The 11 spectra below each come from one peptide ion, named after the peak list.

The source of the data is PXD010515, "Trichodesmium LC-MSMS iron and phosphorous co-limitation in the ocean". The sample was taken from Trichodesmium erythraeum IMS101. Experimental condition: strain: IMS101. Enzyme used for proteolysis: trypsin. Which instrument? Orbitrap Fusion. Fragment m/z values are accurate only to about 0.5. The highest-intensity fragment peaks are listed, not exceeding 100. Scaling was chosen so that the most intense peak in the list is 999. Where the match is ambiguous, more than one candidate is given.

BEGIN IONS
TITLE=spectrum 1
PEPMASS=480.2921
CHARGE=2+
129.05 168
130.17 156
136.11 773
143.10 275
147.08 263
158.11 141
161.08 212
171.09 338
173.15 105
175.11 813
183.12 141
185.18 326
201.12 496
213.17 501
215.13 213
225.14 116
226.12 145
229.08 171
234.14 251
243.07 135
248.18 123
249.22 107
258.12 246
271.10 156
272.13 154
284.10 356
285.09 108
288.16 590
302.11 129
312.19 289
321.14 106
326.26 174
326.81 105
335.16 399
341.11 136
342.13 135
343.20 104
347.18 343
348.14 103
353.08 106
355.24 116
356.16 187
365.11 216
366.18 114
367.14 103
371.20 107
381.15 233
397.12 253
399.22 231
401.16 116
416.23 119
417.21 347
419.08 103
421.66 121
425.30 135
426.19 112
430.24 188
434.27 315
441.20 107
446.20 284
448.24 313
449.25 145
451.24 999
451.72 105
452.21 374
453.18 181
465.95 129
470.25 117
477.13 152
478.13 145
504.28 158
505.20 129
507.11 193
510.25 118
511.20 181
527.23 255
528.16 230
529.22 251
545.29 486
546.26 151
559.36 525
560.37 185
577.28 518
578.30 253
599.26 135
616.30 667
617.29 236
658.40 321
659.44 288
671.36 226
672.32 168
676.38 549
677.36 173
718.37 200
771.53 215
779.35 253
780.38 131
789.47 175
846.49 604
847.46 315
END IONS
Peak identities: 147.08 -> y1 | 248.18 -> y2 | 335.16 -> y3 | 448.24 -> y4 | 577.28 -> y5 | 676.38 -> y6 | 789.47 -> y7 | 846.49 -> y8 | 171.09 -> b2 | 284.10 -> b3 | 129.05 -> y1-H2O | 430.24 -> y4-H2O | 143.10 -> a2 | 578.30 -> y5 M+1 | 677.36 -> y6 M+1 | 847.46 -> y8 M+1
Candidates, best first: {"LGLVELSTK": 0.99}
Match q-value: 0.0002 | From protein: KAP NTPase domain-containing protein (Tery_3840, Q10XZ2) | Neutral mass: 958.570 Da

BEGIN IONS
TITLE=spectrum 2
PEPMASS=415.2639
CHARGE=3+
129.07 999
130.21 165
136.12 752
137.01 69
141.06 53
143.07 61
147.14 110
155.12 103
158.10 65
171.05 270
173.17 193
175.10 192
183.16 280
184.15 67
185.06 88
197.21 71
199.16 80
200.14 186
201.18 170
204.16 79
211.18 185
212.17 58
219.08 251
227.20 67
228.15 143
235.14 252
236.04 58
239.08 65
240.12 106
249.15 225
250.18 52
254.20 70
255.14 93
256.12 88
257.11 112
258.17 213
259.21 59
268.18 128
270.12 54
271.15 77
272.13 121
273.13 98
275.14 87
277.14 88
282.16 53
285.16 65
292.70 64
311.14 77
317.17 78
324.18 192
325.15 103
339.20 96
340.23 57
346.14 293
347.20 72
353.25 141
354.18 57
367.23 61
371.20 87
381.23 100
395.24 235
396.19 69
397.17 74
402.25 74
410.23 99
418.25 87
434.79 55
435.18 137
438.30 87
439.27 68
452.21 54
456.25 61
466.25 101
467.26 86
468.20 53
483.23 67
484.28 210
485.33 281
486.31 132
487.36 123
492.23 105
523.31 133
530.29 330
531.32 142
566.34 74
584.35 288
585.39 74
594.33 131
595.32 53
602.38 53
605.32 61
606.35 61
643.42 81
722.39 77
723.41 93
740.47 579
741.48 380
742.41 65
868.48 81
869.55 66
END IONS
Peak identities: 147.14 -> y1 | 275.14 -> y2 | 346.14 -> y3 | 530.29 -> y5 | 643.42 -> y6 | 740.47 -> y7 | 868.48 -> y8 | 434.79 -> y8++ | 484.28 -> y9++ | 277.14 -> b2 | 485.33 -> b9++ | 129.07 -> y1-H2O | 249.15 -> a2 | 136.12 -> Y immonium | 531.32 -> y5 M+1
Candidates, best first: {"IYVKPILAAQK": 0.99}
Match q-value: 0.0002 | From protein: Phosphoribosylformylglycinamidine cyclo-ligase (purM, Q110U7) | Neutral mass: 1242.770 Da

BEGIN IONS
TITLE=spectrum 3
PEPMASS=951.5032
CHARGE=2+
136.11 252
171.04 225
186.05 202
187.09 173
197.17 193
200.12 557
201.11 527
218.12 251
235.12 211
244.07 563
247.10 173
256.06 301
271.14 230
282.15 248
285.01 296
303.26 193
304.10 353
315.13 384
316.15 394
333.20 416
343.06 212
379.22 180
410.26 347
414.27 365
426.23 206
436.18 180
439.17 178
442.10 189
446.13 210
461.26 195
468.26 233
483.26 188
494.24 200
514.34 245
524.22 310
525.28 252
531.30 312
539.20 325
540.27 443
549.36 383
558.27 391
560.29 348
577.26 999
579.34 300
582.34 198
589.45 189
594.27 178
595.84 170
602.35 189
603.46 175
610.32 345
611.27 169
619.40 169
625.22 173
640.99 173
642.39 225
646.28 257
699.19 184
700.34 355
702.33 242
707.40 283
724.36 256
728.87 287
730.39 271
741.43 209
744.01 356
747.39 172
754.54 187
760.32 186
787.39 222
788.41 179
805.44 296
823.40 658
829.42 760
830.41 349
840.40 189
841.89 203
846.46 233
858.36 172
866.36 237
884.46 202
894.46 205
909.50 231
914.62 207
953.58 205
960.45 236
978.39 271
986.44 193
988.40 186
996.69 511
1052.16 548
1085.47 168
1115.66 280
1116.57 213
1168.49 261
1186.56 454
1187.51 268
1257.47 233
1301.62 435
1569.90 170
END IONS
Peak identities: 218.12 -> y2 | 333.20 -> y3 | 602.35 -> y6 | 315.13 -> b3 | 414.27 -> b4 | 577.26 -> b5 | 858.36 -> b8 | 986.44 -> b9 | 558.27 -> b10++ | 1186.56 -> b11 | 700.34 -> b13++ | 1569.90 -> b15 | 560.29 -> b5-NH3 | 840.40 -> b8-H2O | 1168.49 -> b11-H2O | 200.12 -> a2 | 646.28 -> a6 | 787.39 -> b7 or y8 | 1115.66 -> b10 or y11 | 136.11 -> Y immonium | 1187.51 -> b11 M+1
Candidates, best first: {"KVSVYPLAQEANVAVDQA": 0.99}
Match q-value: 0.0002 | From protein: Large ribosomal subunit protein bL27 (rpmA, Q10ZG7) | Neutral mass: 1900.992 Da

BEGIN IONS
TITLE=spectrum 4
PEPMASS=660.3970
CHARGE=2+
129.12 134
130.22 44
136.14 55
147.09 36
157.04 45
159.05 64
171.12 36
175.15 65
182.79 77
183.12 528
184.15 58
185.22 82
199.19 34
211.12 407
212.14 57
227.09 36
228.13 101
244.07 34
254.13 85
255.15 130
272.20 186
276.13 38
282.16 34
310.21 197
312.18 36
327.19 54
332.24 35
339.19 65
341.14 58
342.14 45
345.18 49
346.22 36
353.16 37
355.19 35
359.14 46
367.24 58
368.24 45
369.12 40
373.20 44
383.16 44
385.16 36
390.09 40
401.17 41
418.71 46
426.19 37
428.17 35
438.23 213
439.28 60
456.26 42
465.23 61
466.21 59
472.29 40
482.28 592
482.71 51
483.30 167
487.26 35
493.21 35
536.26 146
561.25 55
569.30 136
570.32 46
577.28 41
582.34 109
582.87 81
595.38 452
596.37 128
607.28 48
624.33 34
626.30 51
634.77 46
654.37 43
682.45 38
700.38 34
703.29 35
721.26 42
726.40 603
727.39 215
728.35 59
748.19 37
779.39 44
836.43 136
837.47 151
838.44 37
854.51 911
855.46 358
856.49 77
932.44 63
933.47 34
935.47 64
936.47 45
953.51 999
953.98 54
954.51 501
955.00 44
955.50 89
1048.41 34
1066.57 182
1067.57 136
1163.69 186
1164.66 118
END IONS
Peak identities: 175.15 -> y1 | 272.20 -> y2 | 385.16 -> y3 | 482.28 -> y4 | 595.38 -> y5 | 726.40 -> y6 | 854.51 -> y7 | 953.51 -> y8 | 1066.57 -> y9 | 1163.69 -> y10 | 582.34 -> y10++ | 254.13 -> b3 | 255.15 -> y2-NH3 | 465.23 -> y4-NH3 | 836.43 -> y7-H2O | 837.47 -> y7-NH3 | 129.12 -> a2 | 339.19 -> a4 | 438.23 -> a5 | 596.37 -> y5 M+1 | 727.39 -> y6 M+1 | 855.46 -> y7 M+1 | 1067.57 -> y9 M+1 | 1164.66 -> y10 M+1
Candidates, best first: {"GVPIVQMLPIPR": 0.99}
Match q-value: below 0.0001 | From protein: DNA gyrase subunit A (gyrA, Q10X34) | Neutral mass: 1318.779 Da

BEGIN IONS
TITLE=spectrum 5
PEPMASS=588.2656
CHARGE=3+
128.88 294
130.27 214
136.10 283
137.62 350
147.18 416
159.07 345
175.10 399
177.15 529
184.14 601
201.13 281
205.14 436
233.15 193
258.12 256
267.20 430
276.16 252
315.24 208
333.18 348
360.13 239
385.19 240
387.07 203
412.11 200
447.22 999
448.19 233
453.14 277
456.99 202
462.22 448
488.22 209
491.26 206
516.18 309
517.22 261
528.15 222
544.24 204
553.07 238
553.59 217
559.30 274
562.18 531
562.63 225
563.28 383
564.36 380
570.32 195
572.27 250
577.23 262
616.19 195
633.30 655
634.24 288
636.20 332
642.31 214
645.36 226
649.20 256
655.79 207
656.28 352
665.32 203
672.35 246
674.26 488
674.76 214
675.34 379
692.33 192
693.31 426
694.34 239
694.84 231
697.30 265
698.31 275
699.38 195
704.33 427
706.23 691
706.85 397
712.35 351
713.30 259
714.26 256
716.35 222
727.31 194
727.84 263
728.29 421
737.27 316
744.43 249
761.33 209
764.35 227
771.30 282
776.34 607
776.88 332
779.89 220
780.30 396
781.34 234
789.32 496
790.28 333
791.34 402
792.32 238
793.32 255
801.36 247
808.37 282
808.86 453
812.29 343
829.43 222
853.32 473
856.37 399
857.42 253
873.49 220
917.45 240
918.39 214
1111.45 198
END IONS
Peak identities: 147.18 -> y1 | 276.16 -> y2 | 333.18 -> y3 | 462.22 -> y4 | 577.23 -> y5 | 853.32 -> y7 | 491.26 -> y8++ | 656.28 -> y11++ | 780.30 -> y13++ | 808.37 -> y14++ | 205.14 -> b2 | 453.14 -> b4 | 744.43 -> b13++ | 258.12 -> y2-H2O | 764.35 -> b7-H2O | 642.31 -> b11-H2O++ | 177.15 -> a2 | 706.23 -> y6 or y12++
Candidates, best first: {"FGFTSLEKM[Oxidation]EDEGEK": 0.99}
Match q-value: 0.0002 | From protein: ORF2 (Tery_4141, Q9KJL5) | Neutral mass: 1761.775 Da

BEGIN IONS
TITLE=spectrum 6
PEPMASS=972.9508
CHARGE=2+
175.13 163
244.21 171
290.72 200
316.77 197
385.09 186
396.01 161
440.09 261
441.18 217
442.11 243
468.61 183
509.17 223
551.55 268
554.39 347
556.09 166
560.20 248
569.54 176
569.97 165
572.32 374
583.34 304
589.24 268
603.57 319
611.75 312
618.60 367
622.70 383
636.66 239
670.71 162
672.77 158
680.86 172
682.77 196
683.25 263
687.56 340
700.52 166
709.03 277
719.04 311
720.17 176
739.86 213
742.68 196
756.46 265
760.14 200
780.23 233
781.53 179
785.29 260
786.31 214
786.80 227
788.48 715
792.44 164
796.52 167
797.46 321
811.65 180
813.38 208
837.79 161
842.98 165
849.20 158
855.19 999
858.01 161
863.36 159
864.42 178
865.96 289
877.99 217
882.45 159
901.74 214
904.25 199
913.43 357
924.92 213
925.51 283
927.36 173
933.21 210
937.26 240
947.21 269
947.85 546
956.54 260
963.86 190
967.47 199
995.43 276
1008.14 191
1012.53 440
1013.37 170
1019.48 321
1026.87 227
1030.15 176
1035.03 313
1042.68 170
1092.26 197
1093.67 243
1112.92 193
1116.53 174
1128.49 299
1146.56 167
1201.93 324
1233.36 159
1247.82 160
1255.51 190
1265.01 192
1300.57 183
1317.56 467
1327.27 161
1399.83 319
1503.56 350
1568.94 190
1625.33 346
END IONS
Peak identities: 175.13 -> y1 | 554.39 -> y4 | 683.25 -> y5 | 796.52 -> y6 | 1012.53 -> y8 | 1255.51 -> y10 | 1503.56 -> y12 | 442.11 -> b5 | 963.86 -> prec-H2O++ | 1013.37 -> y8 M+1
Candidates, best first: {"VGVGETM[Oxidation]QDESLELHER": 0.90}
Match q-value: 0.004 | From protein: Ribonuclease, Rne/Rng family (Tery_0483, Q118Y5) | Neutral mass: 1943.887 Da

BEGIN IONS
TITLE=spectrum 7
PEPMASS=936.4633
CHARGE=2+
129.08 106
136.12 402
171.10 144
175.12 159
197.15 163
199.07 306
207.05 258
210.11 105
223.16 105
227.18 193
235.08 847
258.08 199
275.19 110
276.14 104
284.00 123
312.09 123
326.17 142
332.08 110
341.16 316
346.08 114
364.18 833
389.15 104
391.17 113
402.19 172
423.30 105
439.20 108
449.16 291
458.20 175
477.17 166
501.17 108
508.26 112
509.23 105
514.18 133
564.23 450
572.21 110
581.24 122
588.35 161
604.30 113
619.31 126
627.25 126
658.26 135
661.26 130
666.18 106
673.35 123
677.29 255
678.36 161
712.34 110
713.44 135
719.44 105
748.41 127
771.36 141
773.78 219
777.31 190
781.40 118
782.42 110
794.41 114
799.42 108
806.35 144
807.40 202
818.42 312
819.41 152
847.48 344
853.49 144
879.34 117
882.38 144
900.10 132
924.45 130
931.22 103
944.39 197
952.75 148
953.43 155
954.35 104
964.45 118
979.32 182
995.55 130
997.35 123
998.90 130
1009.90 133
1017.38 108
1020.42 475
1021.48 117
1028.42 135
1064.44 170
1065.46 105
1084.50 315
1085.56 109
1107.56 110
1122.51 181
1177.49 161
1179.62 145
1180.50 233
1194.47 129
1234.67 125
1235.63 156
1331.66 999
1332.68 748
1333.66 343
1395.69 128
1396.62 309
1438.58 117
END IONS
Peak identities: 175.12 -> y1 | 402.19 -> y3 | 712.34 -> y5 | 882.38 -> y7 | 997.35 -> y8 | 1084.50 -> y9 | 1395.69 -> y12 | 235.08 -> b2 | 364.18 -> b3 | 477.17 -> b4 | 794.41 -> y6-NH3 | 1179.62 -> y10-H2O | 346.08 -> b3-H2O | 207.05 -> a2 | 449.16 -> a4 | 1085.56 -> y9 M+1
Candidates, best first: {"YAEIPTISDAVYM[Oxidation]QVR": 0.99}
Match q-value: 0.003 | From protein: Tic20 family protein (Tery_3886, Q10XV1) | Neutral mass: 1870.912 Da

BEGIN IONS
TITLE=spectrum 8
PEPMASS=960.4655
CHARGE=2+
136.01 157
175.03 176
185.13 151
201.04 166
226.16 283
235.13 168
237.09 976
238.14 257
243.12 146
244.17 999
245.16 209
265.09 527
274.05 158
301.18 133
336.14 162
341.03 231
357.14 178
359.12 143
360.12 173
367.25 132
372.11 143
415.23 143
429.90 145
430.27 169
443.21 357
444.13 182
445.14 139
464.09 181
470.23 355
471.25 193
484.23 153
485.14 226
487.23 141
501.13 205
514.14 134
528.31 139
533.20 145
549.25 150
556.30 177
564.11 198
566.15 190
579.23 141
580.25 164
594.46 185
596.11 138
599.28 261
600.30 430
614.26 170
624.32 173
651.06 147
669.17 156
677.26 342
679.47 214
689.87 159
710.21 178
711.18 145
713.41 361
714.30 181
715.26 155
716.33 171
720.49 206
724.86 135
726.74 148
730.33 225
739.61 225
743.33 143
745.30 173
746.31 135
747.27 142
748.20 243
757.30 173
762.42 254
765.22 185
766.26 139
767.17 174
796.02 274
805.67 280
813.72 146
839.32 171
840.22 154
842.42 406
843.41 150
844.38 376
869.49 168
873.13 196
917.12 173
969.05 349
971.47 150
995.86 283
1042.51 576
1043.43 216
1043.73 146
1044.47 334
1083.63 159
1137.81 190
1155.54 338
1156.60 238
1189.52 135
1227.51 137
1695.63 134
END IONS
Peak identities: 244.17 -> y2 | 359.12 -> y3 | 487.23 -> y4 | 600.30 -> y5 | 713.41 -> y6 | 842.42 -> y7 | 971.47 -> y8 | 1042.51 -> y9 | 1155.54 -> y10 | 265.09 -> b2 | 336.14 -> b3 | 580.25 -> b5 | 765.22 -> b7 | 226.16 -> y2-H2O | 470.23 -> y4-NH3 | 677.26 -> b6-NH3 | 747.27 -> b7-H2O | 748.20 -> b7-NH3 | 1189.52 -> b11-H2O | 237.09 -> a2 | 136.01 -> Y immonium | 714.30 -> y6 M+1 | 843.41 -> y7 M+1 | 1043.43 -> y9 M+1 | 1156.60 -> y10 M+1
Candidates, best first: {"TYAEDNALAEELLQDPK": 0.99}
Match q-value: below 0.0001 | From protein: Anthranilate synthase component 1 (trpE, Q10Y36) | Neutral mass: 1918.916 Da

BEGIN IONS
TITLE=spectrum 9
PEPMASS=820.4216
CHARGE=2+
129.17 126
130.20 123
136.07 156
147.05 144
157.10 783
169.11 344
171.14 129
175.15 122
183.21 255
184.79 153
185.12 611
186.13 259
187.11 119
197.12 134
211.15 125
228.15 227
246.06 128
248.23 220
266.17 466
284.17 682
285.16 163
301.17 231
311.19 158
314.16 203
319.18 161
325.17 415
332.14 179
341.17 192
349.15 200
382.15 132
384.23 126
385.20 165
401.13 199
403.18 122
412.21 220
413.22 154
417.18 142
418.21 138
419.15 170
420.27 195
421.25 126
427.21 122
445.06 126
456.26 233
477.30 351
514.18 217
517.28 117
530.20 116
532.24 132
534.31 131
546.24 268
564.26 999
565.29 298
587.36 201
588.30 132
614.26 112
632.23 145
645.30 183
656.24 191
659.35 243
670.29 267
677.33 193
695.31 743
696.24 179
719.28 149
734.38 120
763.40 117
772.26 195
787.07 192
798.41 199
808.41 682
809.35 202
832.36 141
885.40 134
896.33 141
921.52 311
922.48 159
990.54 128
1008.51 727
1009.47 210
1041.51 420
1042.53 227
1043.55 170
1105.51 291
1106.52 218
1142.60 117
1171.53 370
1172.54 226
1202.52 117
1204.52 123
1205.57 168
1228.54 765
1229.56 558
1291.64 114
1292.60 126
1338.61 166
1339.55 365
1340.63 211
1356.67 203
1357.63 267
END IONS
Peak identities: 147.05 -> y1 | 248.23 -> y2 | 319.18 -> y3 | 420.27 -> y4 | 477.30 -> y5 | 564.26 -> y6 | 695.31 -> y7 | 808.41 -> y8 | 921.52 -> y9 | 1008.51 -> y10 | 1171.53 -> y11 | 1228.54 -> y12 | 1356.67 -> y13 | 185.12 -> b2 | 284.17 -> b3 | 412.21 -> b4 | 632.23 -> b6 | 719.28 -> b7 | 832.36 -> b8 | 301.17 -> y3-H2O | 403.18 -> y4-NH3 | 546.24 -> y6-H2O | 677.33 -> y7-H2O | 990.54 -> y10-H2O | 1338.61 -> y13-H2O | 266.17 -> b3-H2O | 614.26 -> b6-H2O | 1202.52 -> b12-H2O | 157.10 -> a2 | 384.23 -> a4 | 136.07 -> Y immonium | 565.29 -> y6 M+1 | 696.24 -> y7 M+1 | 809.35 -> y8 M+1 | 922.48 -> y9 M+1 | 1009.47 -> y10 M+1 | 1172.54 -> y11 M+1 | 1229.56 -> y12 M+1
Candidates, best first: {"SPVQGYSLLMSGTATK": 0.99}
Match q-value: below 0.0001 | From protein: DUF4382 domain-containing protein (Tery_2785, Q110V8) | Neutral mass: 1638.829 Da

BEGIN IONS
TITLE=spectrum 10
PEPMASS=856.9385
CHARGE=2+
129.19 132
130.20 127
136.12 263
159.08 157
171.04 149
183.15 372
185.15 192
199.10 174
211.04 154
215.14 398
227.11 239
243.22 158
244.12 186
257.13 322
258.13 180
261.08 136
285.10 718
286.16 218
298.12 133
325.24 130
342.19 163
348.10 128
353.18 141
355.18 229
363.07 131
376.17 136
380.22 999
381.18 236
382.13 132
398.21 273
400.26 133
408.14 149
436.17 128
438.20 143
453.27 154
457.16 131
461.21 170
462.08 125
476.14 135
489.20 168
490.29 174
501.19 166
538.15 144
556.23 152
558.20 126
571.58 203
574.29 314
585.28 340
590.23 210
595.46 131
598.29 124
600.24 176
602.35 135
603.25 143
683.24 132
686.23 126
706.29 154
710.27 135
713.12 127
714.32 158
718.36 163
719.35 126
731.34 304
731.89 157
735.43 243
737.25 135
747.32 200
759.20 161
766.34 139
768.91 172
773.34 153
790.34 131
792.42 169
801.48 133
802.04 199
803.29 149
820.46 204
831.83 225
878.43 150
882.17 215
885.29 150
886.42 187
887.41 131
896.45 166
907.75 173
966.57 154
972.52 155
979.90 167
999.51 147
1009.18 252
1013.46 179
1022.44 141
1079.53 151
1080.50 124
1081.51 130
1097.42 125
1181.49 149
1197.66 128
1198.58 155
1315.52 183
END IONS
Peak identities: 438.20 -> y3 | 585.28 -> y4 | 714.32 -> y5 | 1315.52 -> y10 | 285.10 -> b2 | 398.21 -> b3 | 773.34 -> b6 | 886.42 -> b7 | 999.51 -> b8 | 380.22 -> b3-H2O | 257.13 -> a2 | 136.12 -> Y immonium | 381.18 -> b3-H2O M+1 | 887.41 -> b7 M+1
Candidates, best first: {"HFIPDYLLEFYQK": 0.99}
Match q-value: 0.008 | From protein: CO2 hydration protein (Tery_0347, Q119K6) | Neutral mass: 1711.862 Da

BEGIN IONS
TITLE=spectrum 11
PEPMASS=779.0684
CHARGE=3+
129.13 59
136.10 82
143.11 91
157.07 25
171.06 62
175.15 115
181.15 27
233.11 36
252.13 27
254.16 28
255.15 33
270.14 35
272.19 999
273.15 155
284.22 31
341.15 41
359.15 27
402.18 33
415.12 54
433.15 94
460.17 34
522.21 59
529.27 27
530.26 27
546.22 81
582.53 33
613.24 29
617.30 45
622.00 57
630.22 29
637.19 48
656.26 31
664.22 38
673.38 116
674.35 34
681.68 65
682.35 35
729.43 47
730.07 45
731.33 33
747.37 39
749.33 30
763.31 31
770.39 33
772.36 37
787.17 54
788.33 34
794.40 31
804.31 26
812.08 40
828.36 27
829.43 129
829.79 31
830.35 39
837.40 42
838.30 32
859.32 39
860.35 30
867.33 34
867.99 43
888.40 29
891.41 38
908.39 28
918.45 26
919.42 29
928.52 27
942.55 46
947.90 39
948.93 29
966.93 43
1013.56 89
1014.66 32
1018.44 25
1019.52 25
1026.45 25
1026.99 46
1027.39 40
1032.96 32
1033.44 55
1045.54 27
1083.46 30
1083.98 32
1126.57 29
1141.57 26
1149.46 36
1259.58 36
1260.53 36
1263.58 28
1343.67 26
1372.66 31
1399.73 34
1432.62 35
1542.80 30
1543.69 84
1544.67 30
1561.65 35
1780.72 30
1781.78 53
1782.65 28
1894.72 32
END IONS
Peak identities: 175.15 -> y1 | 272.19 -> y2 | 630.22 -> y5 | 908.39 -> y7 | 171.06 -> b2 | 284.22 -> b3 | 341.15 -> b4 | 918.45 -> b8 | 1542.80 -> b14 | 157.07 -> y1-H2O | 254.16 -> y2-H2O | 255.15 -> y2-NH3 | 891.41 -> y7-NH3 | 143.11 -> a2 | 136.10 -> Y immonium
Candidates, best first: {"GILGYEERPLVSIDYKDDPR": 0.99}
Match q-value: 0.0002 | From protein: Glyceraldehyde-3-phosphate dehydrogenase (Tery_3274, Q10ZD8) | Neutral mass: 2334.183 Da